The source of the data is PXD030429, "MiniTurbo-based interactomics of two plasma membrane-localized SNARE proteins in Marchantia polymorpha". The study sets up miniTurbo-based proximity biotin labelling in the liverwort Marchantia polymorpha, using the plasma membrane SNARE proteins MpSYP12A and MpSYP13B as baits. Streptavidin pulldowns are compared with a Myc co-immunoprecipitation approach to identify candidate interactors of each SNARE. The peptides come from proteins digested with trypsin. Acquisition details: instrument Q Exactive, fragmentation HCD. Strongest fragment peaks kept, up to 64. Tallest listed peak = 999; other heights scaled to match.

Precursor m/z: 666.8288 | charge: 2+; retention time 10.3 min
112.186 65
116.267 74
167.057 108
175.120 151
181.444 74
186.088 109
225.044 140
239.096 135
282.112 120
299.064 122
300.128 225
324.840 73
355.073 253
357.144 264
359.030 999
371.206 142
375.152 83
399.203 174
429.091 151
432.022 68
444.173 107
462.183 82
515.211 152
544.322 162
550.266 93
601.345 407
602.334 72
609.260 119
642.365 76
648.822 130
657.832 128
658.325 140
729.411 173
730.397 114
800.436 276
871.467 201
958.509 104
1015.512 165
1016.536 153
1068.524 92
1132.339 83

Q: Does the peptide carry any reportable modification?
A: Yes. What should be reported: acetylation on the N-terminus.

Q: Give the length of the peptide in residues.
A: 14 residues in total.

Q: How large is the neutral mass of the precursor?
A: Taking the proton mass 1.00728 off the m/z and then multiplying by 2 gives 1331.643 Da.

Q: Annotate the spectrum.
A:
| m/z | ion |
|---|---|
| 175.120 | y1 |
| 544.322 | y5 |
| 601.345 | y6 |
| 729.411 | y7 |
| 800.436 | y8 |
| 871.467 | y9 |
| 958.509 | y10 |
| 1015.512 | y11 |
| 375.152 | b4 |
| 462.183 | b5 |
| 357.144 | b4-18 |
| 444.173 | b5-18 |
| 515.211 | b6-18 |
| 657.832 | precursor-18^2 |
| 658.325 | precursor-17^2 |

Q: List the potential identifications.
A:
  [Acetyl]-SSTGSAAQGPGSKR (confident)

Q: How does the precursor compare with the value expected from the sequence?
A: The calculated value is m/z 666.8288, and the resulting error is +0.1 ppm.

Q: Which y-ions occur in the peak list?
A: y1, y5, y6, y7, y8, y9, y10 and y11.

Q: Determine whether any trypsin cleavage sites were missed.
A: missed=1; after K13.